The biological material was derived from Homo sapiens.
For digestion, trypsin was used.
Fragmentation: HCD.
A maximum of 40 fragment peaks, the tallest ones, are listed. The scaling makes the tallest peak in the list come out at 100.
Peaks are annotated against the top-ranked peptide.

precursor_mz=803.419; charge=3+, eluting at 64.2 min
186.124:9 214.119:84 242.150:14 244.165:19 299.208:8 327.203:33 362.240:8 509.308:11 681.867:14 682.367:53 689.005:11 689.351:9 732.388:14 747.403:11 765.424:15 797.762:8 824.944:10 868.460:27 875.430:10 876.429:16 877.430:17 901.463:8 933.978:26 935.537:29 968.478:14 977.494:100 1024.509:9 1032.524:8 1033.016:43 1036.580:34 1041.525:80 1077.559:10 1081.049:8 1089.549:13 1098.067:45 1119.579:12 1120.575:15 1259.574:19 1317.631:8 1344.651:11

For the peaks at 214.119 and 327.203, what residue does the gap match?
Here the gap is 113.084, a match for leucine or isoleucine (L/I) with its residue mass of 113.084.

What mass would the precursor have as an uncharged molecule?
Using (m/z − 1.00728) × 3, the mass is 2407.235 Da.

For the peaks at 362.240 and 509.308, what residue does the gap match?
The residue mass of phenylalanine (F) is 147.068, which matches the gap of 147.068.

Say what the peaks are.
- y_3, 362.240
- y_4, 509.308
- y_6, 765.424
- y_8, 935.537
- y_9, 1036.580
- y_15^2, 824.944
- y_16^2, 868.460
- y_17^2, 933.978
- y_18^2, 977.494
- y_19^2, 1041.525
- y_20^2, 1098.067
- b_2, 214.119
- b_3, 327.203
- b_12, 1259.574
- y_19-18^2, 1032.524
- y_19-17^2, 1033.016
- y_20-17^2, 1089.549
- b_17-18^2, 877.430
- a_2, 186.124
- a_3, 299.208
- internal LQ, 242.150

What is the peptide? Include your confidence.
{"[Carbamyl]-AVLQSMSGRDGNITGIQQFSKK": "99%"}

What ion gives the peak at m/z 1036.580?
Peak at m/z 1036.580, assigned y_9: the last 9 residues (TGIQQFSKK), charge 1+.

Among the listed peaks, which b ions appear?
b2, b3 and b12.

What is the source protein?
Chromodomain-helicase-DNA-binding protein 8 (CHD8, Q9HCK8), residues 1280 to 1301.